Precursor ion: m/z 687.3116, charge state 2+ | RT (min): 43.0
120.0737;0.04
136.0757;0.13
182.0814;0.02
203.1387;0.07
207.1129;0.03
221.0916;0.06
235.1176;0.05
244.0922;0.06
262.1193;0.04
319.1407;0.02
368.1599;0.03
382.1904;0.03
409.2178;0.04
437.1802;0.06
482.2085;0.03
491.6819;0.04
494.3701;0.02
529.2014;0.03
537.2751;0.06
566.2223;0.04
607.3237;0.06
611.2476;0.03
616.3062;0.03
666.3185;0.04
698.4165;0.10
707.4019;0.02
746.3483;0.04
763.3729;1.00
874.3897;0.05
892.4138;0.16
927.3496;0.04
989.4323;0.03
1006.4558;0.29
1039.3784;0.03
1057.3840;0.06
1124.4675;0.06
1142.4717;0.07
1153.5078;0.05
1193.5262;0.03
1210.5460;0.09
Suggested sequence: YGFNEPEQSRF
Confidence: very high, 99%
Alternative assignments: none found
Mass error: +2.8 ppm
Matched intensity: 70%
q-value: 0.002
Protein: DBIRD complex subunit ZNF326 (ZNF326, Q5BKZ1)
Protein's organism: Homo sapiens
Observed mass: 1372.609 Da
Order taken from the database: S9-F11
Ion assignments: 136.08 immonium Y, 221.09 b2, 244.09 internal NE, 262.12 internal FN, 319.14 internal GFN, 368.16 b3, 382.19 y6^2+, 409.22 y3, 482.21 b4, 537.28 y4, 611.25 b5, 666.32 y5, 746.35 y6-17, 763.37 y6, 892.41 y7, 989.43 y8-17, 1006.46 y8, 1193.53 y10-17, 1210.55 y10

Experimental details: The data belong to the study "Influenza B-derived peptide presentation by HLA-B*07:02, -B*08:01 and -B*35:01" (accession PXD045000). Sample: Homo sapiens. Conditions of this sample: strain: C1R.B*35:01; material: B-lymphoblastoid cells; genotype: transfected with HLA-B*35:01; treatment: uninfected; extract: HLA class I peptides immunopurified with W6/32 antibody; fraction: pool 7. No enzymatic digestion preceded the measurement of these peptides. The instrument used was Q Exactive.